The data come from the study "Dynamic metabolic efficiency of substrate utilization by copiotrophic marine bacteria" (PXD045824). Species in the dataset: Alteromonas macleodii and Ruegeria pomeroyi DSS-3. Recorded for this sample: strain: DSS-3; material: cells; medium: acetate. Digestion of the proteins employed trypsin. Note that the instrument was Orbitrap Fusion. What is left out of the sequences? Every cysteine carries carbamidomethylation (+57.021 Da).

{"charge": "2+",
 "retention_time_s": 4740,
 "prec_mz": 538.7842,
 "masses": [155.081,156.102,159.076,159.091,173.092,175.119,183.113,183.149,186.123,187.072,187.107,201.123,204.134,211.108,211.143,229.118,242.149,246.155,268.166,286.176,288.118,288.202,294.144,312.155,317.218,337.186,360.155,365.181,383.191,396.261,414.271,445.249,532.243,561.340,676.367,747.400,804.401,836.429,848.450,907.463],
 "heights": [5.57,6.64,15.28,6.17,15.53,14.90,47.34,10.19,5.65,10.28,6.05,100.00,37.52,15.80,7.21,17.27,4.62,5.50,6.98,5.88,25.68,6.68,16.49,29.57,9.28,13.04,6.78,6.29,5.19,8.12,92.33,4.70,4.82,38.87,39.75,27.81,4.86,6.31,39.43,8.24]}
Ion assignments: y_2 at 204.134, y_3 at 317.218, y_4 at 414.271, y_5 at 561.340, y_6 at 676.367, y_7 at 747.400, y_8 at 848.450, b_2 at 229.118, y_2-H2O at 186.123, y_2-NH3 at 187.107, y_4-H2O at 396.261, b_2-H2O at 211.108, b_3-H2O at 312.155, b_4-H2O at 383.191, a_2 at 201.123, int. TA-H2O at 155.081, int. AD-CO at 159.076, int. TA at 173.092, int. PL-CO at 183.149, int. AD at 187.072, int. PL at 211.143, int. PLG at 268.166, int. TAD at 288.118, int. DFP at 360.155
Likeliest peptide: EVTADFPLGK
Confidence in the match: 99%
Alternatives: -
Formula: C49H77N11O16
Calculated monoisotopic mass: 1075.5550 Da
Backbone bonds with an ion: 7 of 9
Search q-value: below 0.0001
Protein: UvrABC system protein A (uvrA, Q5LRB1)
Neutral mass: 1075.554 Da
Residues the ladder does not order: E1-V2, G9-K10